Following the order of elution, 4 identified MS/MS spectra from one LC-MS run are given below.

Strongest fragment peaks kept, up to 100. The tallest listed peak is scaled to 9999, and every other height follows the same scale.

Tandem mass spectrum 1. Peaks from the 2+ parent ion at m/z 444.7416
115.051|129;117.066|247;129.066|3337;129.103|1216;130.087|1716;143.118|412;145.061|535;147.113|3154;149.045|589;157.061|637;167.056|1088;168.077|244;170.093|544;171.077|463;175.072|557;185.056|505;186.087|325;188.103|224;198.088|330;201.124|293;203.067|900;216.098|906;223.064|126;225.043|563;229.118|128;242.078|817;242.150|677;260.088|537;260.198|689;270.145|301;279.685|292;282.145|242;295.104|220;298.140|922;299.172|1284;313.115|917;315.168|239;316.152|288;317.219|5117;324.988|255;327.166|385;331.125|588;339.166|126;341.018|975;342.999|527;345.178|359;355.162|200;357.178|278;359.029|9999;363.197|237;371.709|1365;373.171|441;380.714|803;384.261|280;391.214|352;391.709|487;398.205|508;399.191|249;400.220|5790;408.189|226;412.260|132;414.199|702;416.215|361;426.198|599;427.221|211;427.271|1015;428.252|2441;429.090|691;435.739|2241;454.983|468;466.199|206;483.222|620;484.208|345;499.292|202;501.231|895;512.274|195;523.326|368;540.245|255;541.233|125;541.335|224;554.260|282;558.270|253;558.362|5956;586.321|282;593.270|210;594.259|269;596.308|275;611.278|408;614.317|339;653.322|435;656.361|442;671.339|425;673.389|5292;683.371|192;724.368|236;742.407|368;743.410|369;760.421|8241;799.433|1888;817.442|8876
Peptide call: AGSDLQGIK (confidence 0.99)
Modified residues: none; Calculated mass: 887.4712 Da
Peak labels:
mz,ion
147.113,y1+
260.198,y2+
317.219,y3+
558.362,y5+
279.685,y5++
673.389,y6+
760.421,y7+
380.714,y7++
817.442,y8+
129.066,b2+
216.098,b3+
331.125,b4+
129.103,y1-H2O+
130.087,y1-NH3+
428.252,y4-NH3+
541.335,y5-NH3+
656.361,y6-NH3+
742.407,y7-H2O+
371.709,y7-H2O++
799.433,y8-H2O+
400.220,y8-H2O++
198.088,b3-H2O+
313.115,b4-H2O+
426.198,b5-H2O+
554.260,b6-H2O+
611.278,b7-H2O+
724.368,b8-H2O+
188.103,a3+
435.739,prec-H2O++
117.066,int. GS-CO
145.061,int. GS
175.072,int. SD-CO
185.056,int. SD-H2O
186.087,int. QG
201.124,int. DL-CO
203.067,int. SD
229.118,int. DL
242.078,int. GSD-H2O
242.150,int. LQ
260.088,int. GSD
298.140,int. SDL-H2O
299.172,int. LQG
316.152,int. SDL
357.178,int. DLQ
373.171,int. GSDL
414.199,int. DLQG

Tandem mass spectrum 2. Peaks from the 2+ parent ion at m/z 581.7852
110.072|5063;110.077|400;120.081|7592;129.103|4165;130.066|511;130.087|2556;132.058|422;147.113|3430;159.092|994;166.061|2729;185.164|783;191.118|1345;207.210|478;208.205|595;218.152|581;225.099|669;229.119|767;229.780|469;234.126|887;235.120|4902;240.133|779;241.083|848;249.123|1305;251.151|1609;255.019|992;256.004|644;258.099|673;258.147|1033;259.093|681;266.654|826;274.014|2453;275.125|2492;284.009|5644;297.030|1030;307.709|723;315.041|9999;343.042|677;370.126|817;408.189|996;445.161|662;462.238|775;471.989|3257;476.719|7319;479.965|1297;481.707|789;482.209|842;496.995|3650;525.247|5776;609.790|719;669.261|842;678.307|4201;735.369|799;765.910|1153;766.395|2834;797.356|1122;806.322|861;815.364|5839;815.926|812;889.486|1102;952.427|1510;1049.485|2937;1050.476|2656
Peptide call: IPHHSEWEK (confidence 0.99)
Modified residues: none; Calculated mass: 1161.5567 Da
Peak labels:
mz,ion
147.113,y1+
462.238,y3+
678.307,y5+
815.364,y6+
408.189,y6++
952.427,y7+
476.719,y7++
1049.485,y8+
525.247,y8++
129.103,y1-H2O+
130.087,y1-NH3+
258.147,y2-H2O+
797.356,y6-H2O+
234.126,b4-H2O++
110.072,immonium H
159.092,immonium W

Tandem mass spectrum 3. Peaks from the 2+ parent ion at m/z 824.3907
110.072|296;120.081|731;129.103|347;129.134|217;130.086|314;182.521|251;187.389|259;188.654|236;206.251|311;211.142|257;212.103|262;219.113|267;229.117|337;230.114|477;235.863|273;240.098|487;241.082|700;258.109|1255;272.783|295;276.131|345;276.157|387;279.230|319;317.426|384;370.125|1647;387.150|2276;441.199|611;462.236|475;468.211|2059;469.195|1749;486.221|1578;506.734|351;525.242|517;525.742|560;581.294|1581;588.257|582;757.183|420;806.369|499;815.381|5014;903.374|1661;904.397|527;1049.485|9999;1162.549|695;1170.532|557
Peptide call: QEEVIPHHSEWEK (confidence 0.99)
Modified residues: none; Calculated mass: 1646.7689 Da
Peak labels:
mz,ion
276.157,y2+
462.236,y3+
815.381,y6+
1049.485,y8+
525.242,y8++
1162.549,y9+
258.109,b2+
387.150,b3+
486.221,b4+
129.103,y1-H2O+
130.086,y1-NH3+
240.098,b2-H2O+
241.082,b2-NH3+
370.125,b3-NH3+
468.211,b4-H2O+
469.195,b4-NH3+
581.294,b5-H2O+
230.114,a2+
229.117,int. EV
588.257,int. PHHSE
110.072,immonium H
525.742,y8++ 13C

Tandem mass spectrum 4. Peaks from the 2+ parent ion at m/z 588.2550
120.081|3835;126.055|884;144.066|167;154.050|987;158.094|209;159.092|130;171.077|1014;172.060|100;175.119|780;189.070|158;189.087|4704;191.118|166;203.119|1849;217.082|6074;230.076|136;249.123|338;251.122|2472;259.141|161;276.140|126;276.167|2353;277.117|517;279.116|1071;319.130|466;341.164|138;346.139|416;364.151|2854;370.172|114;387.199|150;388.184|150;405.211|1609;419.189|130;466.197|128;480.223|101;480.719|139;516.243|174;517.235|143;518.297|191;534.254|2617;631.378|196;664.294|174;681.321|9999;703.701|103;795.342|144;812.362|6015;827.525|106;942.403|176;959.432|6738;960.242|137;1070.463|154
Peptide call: SEFMFEETR (confidence 0.99)
Modified residues: none; Calculated mass: 1174.4965 Da
Peak labels:
mz,ion
175.119,y1+
276.167,y2+
405.211,y3+
534.254,y4+
681.321,y5+
341.164,y5++
812.362,y6+
959.432,y7+
480.223,y7++
217.082,b2+
364.151,b3+
158.094,y1-NH3+
259.141,y2-NH3+
387.199,y3-H2O+
388.184,y3-NH3+
516.243,y4-H2O+
664.294,y5-NH3+
795.342,y6-NH3+
942.403,y7-NH3+
1070.463,y8-H2O+
346.139,b3-H2O+
189.087,a2+
249.123,int. EF-CO
251.122,int. FM-CO
277.117,int. EF
279.116,int. FM
120.081,immonium F

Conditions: The material is from Homo sapiens. Acquired with HCD fragmentation.